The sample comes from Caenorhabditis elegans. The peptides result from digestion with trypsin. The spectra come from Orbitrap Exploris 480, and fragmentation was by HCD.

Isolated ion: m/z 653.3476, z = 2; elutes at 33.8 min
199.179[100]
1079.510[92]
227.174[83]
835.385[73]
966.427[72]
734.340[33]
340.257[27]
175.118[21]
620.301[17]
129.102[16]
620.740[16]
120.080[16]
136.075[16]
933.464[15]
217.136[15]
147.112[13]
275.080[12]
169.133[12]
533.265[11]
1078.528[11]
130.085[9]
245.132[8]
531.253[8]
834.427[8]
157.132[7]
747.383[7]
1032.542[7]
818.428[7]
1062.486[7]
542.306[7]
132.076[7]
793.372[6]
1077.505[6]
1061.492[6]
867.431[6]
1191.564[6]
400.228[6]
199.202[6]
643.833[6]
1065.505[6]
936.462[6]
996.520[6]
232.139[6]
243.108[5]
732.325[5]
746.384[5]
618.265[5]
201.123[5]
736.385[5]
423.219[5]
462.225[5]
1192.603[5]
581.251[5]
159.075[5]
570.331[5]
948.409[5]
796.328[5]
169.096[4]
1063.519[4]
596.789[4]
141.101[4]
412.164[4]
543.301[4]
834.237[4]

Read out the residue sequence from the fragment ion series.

Taking the precursor at m/z 653.3476 with its charge of 2+, we get a neutral mass of 1304.681 Da.

From a start of water plus a proton (19.018), the y ions read from the C-terminal end:
y1 175.118: +156.100 = R
y 462.225: +287.107 = maybe T + W; order not shown
y 533.265: +71.040 = A
y 620.301: +87.036 = S
y 734.340: +114.039 = N
y 835.385: +101.045 = T
y 966.427: +131.042 = M
y 1079.510: +113.083 = L/I
y 1192.603: +113.093 = L/I
Last y -> MH+ (whole peptide): 113.08 = L/I

b series (read from the N-terminus; start 1.007, a proton):
b2 227.174: +226.167 = a mass that would fit L/I + L/I
b3 340.257: +113.083 = L/I

Sequence with mass gaps: LLLMTNSA[287.107 Da]R. L = Leu or Ile.

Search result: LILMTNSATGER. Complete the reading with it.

The gap of 287.107 is TGE, calculated 287.112.
Whole peptide: calculated 1304.676 Da, measured 1304.681.

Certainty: very strong, 99%
Labelled peaks: 199.179: a2+, 1079.510: y10+, 227.174: b2+, 835.385: y8+, 966.427: y9+, 734.340: y7+, 340.257: b3+, 175.118: y1+, 620.301: y6+, 217.136: LM-CO internal, 533.265: y5+, 245.132: LM internal, 531.253: y10-H2O++, 1062.486: y10-NH3+, 1061.492: y10-H2O+, 462.225: y4+, 1192.603: y11+, 159.075: SA internal, 948.409: y9-H2O+